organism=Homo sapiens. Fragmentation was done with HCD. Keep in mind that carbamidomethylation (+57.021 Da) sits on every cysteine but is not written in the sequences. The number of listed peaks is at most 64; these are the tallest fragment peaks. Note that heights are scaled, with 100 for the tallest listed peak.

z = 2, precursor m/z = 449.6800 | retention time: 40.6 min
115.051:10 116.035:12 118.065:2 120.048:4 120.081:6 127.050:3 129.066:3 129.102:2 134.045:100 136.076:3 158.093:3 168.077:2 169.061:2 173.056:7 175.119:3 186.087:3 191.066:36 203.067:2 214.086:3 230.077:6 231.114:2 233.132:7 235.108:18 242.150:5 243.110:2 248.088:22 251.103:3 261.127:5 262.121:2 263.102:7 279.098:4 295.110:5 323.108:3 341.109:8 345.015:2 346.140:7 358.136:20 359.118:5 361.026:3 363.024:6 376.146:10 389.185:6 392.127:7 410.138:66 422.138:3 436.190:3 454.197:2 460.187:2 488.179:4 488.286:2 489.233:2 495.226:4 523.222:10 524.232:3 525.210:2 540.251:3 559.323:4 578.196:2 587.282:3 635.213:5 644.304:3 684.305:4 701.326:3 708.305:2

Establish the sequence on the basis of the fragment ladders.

For the precursor at m/z 449.6800 in charge state 2+, the neutral mass is 897.345 Da.

y ions in order from the C-terminus, measured from water plus a proton (19.018):
y1 134.045: +115.027 = D
y2 191.066: +57.021 = G
y3 248.088: +57.022 = G
y4 376.146: +128.058 = Q
y5 489.233: +113.087 = L/I
Spacing between the final y ion and MH+: 409.12 = a stretch that the mass alone does not identify

Starting from a proton (1.007), the b series reads from the N-terminus:
b2 263.102: +262.095 = a gap that could be D + F, or M + M
b3 410.138: +147.036 = M(+15.99)
b4 523.222: +113.084 = L/I
b6 708.305: +185.083 = a gap that could be A + N, or G + Q
The gap from the last b ion to the whole peptide (MH+, less water) is 172.04, which corresponds to a gap that could be D + G

That gives [gap 262.095]M(+15.99)LQGGD; these steps do not settle the rest. L = Leu or Ile.

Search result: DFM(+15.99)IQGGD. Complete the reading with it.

262.095 Da is DF, whose residues add up to 262.095.
Whole peptide: calculated 897.354 Da, measured 897.345.

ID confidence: strong
Identified fragments: 134.045: y1 | 410.138: b3 | 191.066: y2 | 248.088: y3 | 358.136: y4-H2O | 235.108: a2 | 116.035: y1-H2O | 523.222: b4 | 376.146: y4 | 115.051: internal GG | 233.132: internal M(+15.99)I-CO | 392.127: b3-H2O | 173.056: y2-H2O | 263.102: b2 | 346.140: b3-CH4SO | 389.185: internal M(+15.99)IQ | 120.081: imm(F) | 230.077: y3-H2O | 242.150: internal IQ | 295.110: internal FM(+15.99) | 261.127: internal M(+15.99)I | 359.118: y4-NH3 | 495.226: a4 | 644.304: b6-CH4SO | 587.282: b5-CH4SO | 701.326: b7-CH4SO | 186.087: internal QG | 158.093: internal QG-CO | 489.233: y5 | 708.305: b6 | 243.110: internal QGG